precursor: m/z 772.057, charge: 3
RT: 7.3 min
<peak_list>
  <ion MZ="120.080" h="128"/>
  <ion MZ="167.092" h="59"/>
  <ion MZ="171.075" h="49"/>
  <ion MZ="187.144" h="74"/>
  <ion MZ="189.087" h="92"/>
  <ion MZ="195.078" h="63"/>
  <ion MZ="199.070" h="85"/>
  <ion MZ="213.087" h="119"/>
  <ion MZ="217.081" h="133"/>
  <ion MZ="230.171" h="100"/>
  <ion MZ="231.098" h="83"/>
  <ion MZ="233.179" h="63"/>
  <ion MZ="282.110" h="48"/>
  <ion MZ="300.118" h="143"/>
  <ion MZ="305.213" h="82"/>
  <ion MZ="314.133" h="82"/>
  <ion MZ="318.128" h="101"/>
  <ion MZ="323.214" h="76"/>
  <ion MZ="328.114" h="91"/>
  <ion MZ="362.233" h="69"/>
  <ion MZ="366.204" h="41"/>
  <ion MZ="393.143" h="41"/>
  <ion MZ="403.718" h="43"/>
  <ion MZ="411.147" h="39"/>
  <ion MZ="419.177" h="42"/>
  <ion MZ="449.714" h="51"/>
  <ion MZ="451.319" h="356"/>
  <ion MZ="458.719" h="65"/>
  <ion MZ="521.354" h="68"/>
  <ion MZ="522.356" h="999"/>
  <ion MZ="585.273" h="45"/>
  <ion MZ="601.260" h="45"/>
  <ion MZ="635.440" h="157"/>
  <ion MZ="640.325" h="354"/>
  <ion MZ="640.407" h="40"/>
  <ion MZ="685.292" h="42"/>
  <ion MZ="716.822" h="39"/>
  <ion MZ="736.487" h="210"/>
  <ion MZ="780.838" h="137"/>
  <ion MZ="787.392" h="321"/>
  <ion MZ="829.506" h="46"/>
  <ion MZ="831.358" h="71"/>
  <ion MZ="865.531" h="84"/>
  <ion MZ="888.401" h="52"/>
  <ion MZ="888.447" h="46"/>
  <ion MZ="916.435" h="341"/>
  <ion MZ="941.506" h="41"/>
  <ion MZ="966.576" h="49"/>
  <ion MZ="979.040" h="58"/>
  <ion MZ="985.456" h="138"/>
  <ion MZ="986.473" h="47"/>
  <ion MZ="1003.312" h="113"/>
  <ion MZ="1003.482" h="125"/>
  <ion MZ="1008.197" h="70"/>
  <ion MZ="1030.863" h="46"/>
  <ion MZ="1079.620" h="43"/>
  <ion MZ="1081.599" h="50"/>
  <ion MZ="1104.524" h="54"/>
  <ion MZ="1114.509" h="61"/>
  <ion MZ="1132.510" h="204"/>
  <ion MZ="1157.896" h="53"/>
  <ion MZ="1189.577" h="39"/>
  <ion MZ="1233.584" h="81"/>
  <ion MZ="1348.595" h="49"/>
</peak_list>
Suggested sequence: [+304.2071]-GYDFESETDTETIAK[+304.2071] - high, 99%
Modifications: a TMTpro tag on the N-terminus and a TMTpro tag on K15
Elemental formula: C89[13C]14H158N18[15N]4O37
Calculated mass: 2313.1509 Da
Explained intensity: 65%
Bond coverage: 12 of 14
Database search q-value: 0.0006
Organism: Homo sapiens
Measured neutral mass: 2313.149 Da
Order taken from the database: Y2-D3, S6-E7
Annotated peaks: 120.080 -> immonium F, 189.087 -> int ES-CO, 199.070 -> int ES-H2O, 213.087 -> int ET-H2O, 217.081 -> int ES, 231.098 -> int ET, 300.118 -> int SET-H2O, 305.213 -> whole tag, 318.128 -> int SET, 362.233 -> b1, 451.319 -> y1, 522.356 -> y2, 635.440 -> y3, 640.325 -> b3, 736.487 -> y4, 787.392 -> b4, 865.531 -> y5, 888.447 -> a5, 916.435 -> b5, 966.576 -> y6, 985.456 -> b6-H2O, 1081.599 -> y7, 1114.509 -> b7-H2O, 1132.510 -> b7, 1348.595 -> b9

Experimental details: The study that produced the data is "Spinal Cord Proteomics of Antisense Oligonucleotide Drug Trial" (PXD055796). Taxonomy: Homo sapiens. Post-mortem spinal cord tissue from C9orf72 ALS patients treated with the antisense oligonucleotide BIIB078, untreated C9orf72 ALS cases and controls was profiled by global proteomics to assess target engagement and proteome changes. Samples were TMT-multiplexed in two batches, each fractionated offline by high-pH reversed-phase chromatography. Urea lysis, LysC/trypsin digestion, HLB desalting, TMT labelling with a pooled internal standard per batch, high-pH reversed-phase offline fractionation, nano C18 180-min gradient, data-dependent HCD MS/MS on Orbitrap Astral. Sample details: run type: fraction series; material: spinal cord tissue; extract: high-pH reversed-phase peptide fraction; fraction: 43. Cleavage enzyme: trypsin. Run on Orbitrap Astral, fragmented with HCD.